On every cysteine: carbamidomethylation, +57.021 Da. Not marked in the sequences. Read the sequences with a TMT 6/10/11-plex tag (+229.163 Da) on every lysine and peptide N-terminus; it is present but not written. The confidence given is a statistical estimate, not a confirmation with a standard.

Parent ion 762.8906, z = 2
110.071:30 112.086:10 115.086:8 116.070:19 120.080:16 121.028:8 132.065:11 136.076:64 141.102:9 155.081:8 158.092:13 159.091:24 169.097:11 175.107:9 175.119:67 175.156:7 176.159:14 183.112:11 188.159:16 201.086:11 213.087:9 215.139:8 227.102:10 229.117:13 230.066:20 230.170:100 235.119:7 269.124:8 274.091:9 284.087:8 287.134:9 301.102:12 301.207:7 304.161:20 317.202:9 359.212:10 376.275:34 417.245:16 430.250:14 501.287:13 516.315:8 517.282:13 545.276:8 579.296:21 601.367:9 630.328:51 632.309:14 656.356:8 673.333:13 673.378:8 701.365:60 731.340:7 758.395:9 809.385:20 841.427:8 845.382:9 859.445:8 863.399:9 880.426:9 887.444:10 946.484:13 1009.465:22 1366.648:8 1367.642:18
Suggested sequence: SFDTEAEVLER, probability 99%
Modified residues: only the fixed ones | Formula: C63[13C]4H106N15[15N]O24 | Explained intensity: 33% | Protein's organism: Homo sapiens | Precursor neutral mass: 1523.767 Da | Residues the ladder does not order: F2-D3, T4-E5
Annotated peaks:
110.071 30 unassigned
112.086 10 imm R-NH3
115.086 8 unassigned
116.070 19 unassigned
120.080 16 imm F
121.028 8 unassigned
132.065 11 unassigned
136.076 64 unassigned
141.102 9 unassigned
155.081 8 unassigned
158.092 13 y1-NH3
159.091 24 unassigned
169.097 11 unassigned
175.107 9 unassigned
175.119 67 y1
175.156 7 unassigned
176.159 14 unassigned
183.112 11 unassigned
188.159 16 unassigned
201.086 11 unassigned
213.087 9 unassigned
215.139 8 unassigned
227.102 10 unassigned
229.117 13 unassigned
230.066 20 unassigned
230.170 100 cleaved tag
235.119 7 unassigned
269.124 8 unassigned
274.091 9 unassigned
284.087 8 unassigned
287.134 9 y2-NH3
301.102 12 unassigned
301.207 7 unassigned
304.161 20 y2
317.202 9 b1
359.212 10 unassigned
376.275 34 unassigned
417.245 16 y3
430.250 14 unassigned
501.287 13 unassigned
516.315 8 y4
517.282 13 unassigned
545.276 8 unassigned
579.296 21 b3
601.367 9 unassigned
630.328 51 unassigned
632.309 14 unassigned
656.356 8 unassigned
673.333 13 unassigned
673.378 8 unassigned
701.365 60 unassigned
731.340 7 unassigned
758.395 9 unassigned
809.385 20 b5
841.427 8 unassigned
845.382 9 unassigned
859.445 8 unassigned
863.399 9 unassigned
880.426 9 b6
887.444 10 unassigned
946.484 13 y8
1009.465 22 b7
1366.648 8 unassigned
1367.642 18 unassigned

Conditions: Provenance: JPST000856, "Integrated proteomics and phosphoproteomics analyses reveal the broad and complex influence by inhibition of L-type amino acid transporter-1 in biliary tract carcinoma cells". Taxonomy: Homo sapiens. Sample conditions: strain: KKU-213; material: biliary tract cancer cells; extract: whole proteome. The enzyme used for digestion was trypsin. Spectrometer: Q Exactive.